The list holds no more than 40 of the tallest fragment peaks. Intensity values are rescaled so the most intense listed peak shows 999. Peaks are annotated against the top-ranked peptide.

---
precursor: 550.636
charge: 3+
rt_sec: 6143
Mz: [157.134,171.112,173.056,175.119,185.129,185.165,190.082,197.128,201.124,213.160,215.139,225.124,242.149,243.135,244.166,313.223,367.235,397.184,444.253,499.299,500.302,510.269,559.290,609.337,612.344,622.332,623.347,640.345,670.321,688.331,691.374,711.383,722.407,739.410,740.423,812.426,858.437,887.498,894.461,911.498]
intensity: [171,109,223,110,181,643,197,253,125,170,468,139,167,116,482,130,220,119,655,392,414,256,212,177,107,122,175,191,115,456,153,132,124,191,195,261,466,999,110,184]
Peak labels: 190.082 [y(2)] | 711.383 [y(7)] | 812.426 [y(8)] | 911.498 [y(9)] | 185.129 [b(2)] | 242.149 [b(3)] | 640.345 [b(8)] | 739.410 [b(9)] | 173.056 [y(2)-NH3] | 894.461 [y(9)-NH3] | 622.332 [b(8)-H2O] | 722.407 [b(16)-NH3 2+] | 157.134 [a(2)] | 612.344 [a(8)] | 397.184 [TSAH internal]
Peptide: IAGVGGQGVVTSAHIIGN
How sure: high
PTMs: none; Formula: C71H120N22O23; Monoisotopic mass: 1648.8897 Da; Matched intensity: 25%; Cleavages seen: 7 of 17; From protein: Ferredoxin oxidoreductase gamma subunit (forG2, O67231); Measured neutral mass: 1648.886 Da; Specificity: one end was not made by the enzyme; Order not fixed by the main ion series: I1-A2, V4-G8, S12-I16, G17-N18

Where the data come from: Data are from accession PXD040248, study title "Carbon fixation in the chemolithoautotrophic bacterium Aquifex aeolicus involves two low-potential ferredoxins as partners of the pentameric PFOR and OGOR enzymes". The sample material stems from Aquifex aeolicus. Sample details: strain: VF5; material: cells; medium: SME mineral medium with thiosulfate under H2/CO2; time: late exponential phase; extract: total protein extract (5% SDS), S-Trap digestion. Protein cleavage by trypsin. The measurements used Q Exactive as the mass spectrometer and HCD for fragmentation.